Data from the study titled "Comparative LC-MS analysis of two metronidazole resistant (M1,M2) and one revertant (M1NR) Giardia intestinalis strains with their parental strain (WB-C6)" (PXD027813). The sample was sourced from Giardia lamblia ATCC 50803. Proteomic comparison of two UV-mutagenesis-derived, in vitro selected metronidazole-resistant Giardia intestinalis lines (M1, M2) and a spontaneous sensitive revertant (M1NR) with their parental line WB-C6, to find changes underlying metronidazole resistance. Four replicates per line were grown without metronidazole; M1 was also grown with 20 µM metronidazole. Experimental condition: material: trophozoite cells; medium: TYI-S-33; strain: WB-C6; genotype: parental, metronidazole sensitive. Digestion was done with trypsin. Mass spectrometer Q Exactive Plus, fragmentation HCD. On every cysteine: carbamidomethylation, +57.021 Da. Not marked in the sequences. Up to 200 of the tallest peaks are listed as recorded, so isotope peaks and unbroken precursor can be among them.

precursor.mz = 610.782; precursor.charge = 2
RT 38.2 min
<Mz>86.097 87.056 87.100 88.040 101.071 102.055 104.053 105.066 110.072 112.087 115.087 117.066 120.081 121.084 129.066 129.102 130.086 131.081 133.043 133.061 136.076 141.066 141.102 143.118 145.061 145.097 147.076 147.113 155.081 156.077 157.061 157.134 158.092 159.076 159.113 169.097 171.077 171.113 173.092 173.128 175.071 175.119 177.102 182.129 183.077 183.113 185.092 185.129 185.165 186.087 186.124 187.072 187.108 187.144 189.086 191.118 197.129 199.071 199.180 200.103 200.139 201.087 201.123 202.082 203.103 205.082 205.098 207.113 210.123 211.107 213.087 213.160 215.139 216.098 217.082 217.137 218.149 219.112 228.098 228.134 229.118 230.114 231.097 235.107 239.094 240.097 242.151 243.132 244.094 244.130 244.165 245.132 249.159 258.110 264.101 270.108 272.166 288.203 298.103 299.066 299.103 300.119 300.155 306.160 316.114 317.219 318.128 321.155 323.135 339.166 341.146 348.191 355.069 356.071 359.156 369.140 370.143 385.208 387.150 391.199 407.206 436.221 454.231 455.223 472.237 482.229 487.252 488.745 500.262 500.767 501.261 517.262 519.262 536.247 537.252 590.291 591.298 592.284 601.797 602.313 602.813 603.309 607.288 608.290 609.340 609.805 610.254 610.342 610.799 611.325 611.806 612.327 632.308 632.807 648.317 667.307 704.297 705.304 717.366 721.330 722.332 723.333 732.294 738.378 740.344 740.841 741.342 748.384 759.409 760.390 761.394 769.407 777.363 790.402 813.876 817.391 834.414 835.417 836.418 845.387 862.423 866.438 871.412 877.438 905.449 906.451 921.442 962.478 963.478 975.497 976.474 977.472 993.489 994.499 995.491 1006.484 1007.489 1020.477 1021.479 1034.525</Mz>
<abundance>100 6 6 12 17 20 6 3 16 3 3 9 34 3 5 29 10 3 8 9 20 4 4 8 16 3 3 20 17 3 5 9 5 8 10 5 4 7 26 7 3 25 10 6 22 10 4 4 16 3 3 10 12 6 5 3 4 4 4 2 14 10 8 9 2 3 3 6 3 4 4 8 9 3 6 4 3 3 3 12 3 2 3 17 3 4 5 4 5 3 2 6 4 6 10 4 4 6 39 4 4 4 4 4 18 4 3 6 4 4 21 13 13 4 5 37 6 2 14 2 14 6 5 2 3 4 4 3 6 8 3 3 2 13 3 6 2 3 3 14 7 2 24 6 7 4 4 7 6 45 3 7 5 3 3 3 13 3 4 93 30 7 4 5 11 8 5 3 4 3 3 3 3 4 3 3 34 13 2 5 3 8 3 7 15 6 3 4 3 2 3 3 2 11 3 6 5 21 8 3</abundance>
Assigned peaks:
| m/z | ion |
|---|---|
| 175.119 | y(1) |
| 306.160 | y(2) |
| 407.206 | y(3) |
| 536.247 | y(4) |
| 607.288 | y(5) |
| 721.330 | y(6) |
| 834.414 | y(7) |
| 905.449 | y(8) |
| 1020.477 | y(9) |
| 201.087 | b(2) |
| 316.114 | b(3) |
| 387.150 | b(4) |
| 158.092 | y(1)-NH3 |
| 704.297 | y(6)-NH3 |
| 817.391 | y(7)-NH3 |
| 183.077 | b(2)-H2O |
| 298.103 | b(3)-H2O |
| 369.140 | b(4)-H2O |
| 482.229 | b(5)-H2O |
| 667.307 | b(7)-H2O |
| 102.055 | a(1) |
| 173.092 | a(2) |
| 359.156 | a(4) |
| 157.134 | internal AI-CO |
| 159.076 | internal AD-CO |
| 185.129 | internal AI |
| 186.087 | internal NA |
| 187.072 | internal AD |
| 200.139 | internal IN-CO |
| 203.103 | internal ET-CO |
| 213.087 | internal ET-H2O |
| 228.134 | internal IN |
| 231.097 | internal ET |
| 258.110 | internal ADA |
| 300.155 | internal DAI |
| 86.097 | imm L/I |
| 87.056 | imm N |
| 88.040 | imm D |
| 104.053 | imm M |
| 112.087 | imm R-NH3 |
| 87.100 | imm L/I iso1 |
| 299.103 | b(3)-H2O iso1 |
| 370.143 | b(4)-H2O iso1 |
| 537.252 | y(4) iso1 |
| 608.290 | y(5) iso1 |
| 705.304 | y(6)-NH3 iso1 |
| 722.332 | y(6) iso1 |
| 723.333 | y(6) iso2 |
| 835.417 | y(7) iso1 |
| 836.418 | y(7) iso2 |
| 906.451 | y(8) iso1 |
| 1021.479 | y(9) iso1 |
Peptide call: EADAINAETMR
Confidence: 99%
Lower-ranked matches: none in contention
Modified residues: none
Theoretical neutral mass: 1219.5503 Da
Cleavages seen: 9 of 10
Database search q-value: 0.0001
Protein: Cilia- and flagella-associated protein 45 (GL50803_0013372, A8BWS4)
Protein's organism: Giardia intestinalis
Precursor neutral mass: 1219.549 Da